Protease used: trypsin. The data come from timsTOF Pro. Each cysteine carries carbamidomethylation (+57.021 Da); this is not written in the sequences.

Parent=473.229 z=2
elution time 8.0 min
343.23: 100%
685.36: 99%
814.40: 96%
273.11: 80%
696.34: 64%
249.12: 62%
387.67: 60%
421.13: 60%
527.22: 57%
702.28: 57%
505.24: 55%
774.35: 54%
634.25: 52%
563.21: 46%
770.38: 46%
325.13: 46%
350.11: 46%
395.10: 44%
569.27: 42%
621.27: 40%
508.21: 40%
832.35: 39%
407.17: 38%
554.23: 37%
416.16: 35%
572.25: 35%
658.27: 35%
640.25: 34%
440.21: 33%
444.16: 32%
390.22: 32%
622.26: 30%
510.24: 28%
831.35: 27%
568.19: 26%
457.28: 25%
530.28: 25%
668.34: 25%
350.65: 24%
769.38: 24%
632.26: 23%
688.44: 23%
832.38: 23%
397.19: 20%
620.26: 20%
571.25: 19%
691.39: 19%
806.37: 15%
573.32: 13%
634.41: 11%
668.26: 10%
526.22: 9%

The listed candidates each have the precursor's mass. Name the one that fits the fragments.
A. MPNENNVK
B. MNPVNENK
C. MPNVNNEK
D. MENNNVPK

Answer: D

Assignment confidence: 99%
Fragment assignments: {"343.23": "y3+", "457.28": "y4+", "685.36": "y6+", "814.40": "y7+", "702.28": "b6+", "668.34": "y6-NH3+"}